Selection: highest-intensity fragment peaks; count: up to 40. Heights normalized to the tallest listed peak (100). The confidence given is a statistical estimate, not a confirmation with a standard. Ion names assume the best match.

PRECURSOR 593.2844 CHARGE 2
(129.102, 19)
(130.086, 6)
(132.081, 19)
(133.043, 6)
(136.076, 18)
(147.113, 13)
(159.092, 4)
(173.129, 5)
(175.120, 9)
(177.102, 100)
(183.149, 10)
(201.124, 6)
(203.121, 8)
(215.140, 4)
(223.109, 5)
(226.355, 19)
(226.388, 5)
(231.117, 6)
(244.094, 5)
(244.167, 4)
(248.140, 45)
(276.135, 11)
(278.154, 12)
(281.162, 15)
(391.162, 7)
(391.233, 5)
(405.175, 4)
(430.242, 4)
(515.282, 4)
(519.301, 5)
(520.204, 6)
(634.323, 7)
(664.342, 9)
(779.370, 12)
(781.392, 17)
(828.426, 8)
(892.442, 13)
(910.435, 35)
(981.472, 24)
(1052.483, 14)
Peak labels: 147.113 is y1+; 278.154 is y2+; 519.301 is y4+; 634.323 is y5+; 781.392 is y6+; 910.435 is y7+; 981.472 is y8+; 276.135 is b2+; 405.175 is b3+; 129.102 is y1-H2O+; 130.086 is y1-NH3+; 177.102 is a1+; 248.140 is a2+; 244.094 is internal-DQ; 391.162 is internal-FDQ; 520.204 is internal-EFDQ
Putative IDs: {"[Carbamidomethyl]-FAEFDQIMK": 0.85}
Elemental formula: C54H80N12O16S
Matched intensity: 60%
Bond coverage: 7 of 8
Source protein: Unconventional myosin-VI (MYO6, Q9UM54)
Residues: 763-771
Observed mass: 1184.554 Da
Order not shown by the fragments: Q6-I7

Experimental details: Sample organism: Homo sapiens. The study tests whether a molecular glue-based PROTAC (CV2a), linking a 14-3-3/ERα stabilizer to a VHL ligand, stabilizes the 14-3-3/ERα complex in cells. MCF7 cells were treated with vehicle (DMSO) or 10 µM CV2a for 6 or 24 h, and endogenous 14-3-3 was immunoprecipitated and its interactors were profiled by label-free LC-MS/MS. Recorded for this sample: strain: MCF7; material: cells; extract: pan-14-3-3 immunoprecipitation. Proteins were proteolysed with trypsin. Instrument used: Orbitrap Exploris 480. Fragmentation used: HCD.